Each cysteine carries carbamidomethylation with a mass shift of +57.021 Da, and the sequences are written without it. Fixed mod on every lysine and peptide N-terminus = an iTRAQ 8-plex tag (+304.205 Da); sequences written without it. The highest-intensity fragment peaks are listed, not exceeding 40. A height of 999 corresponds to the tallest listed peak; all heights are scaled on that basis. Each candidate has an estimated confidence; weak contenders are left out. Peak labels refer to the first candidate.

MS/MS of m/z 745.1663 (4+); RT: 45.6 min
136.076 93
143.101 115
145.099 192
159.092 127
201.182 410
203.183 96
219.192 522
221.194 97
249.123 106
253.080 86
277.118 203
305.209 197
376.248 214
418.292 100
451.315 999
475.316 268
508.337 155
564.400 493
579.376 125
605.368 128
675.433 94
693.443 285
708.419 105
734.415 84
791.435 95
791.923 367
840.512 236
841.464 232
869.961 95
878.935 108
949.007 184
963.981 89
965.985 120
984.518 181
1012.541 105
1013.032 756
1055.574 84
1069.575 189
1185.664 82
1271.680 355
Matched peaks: 249.123 -> internal FE-28; 277.118 -> internal FE; 451.315 -> y1; 564.400 -> y2; 605.368 -> b5^2; 675.433 -> y3-18; 693.443 -> y3; 734.415 -> b7^2; 791.923 -> b8^2; 840.512 -> y4; 841.464 -> b9^2; 869.961 -> b10^2; 949.007 -> b12^2; 984.518 -> b13^2; 1013.032 -> b14^2; 1069.575 -> b15^2
Proposed peptide: TEELKEEDVGTGAGLFEIK
Match probability: 99%
Could also be: none
Modified residues: only the fixed ones
Theoretical neutral mass: 2976.6424 Da
Mass error: -2.1 ppm
Intensity explained: 54%
Backbone bonds with an ion: 12 of 18
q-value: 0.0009
Measured neutral mass: 2976.636 Da
Order taken from the database: T1-K5, T11-G12

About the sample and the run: The sample under study is from Penaeus vannamei. Experimental condition: material: hepatopancreas; treatment: white spot syndrome virus infection; time: 12 h post infection. Protease for the digest: trypsin. Mass spectrometer: Q Exactive HF.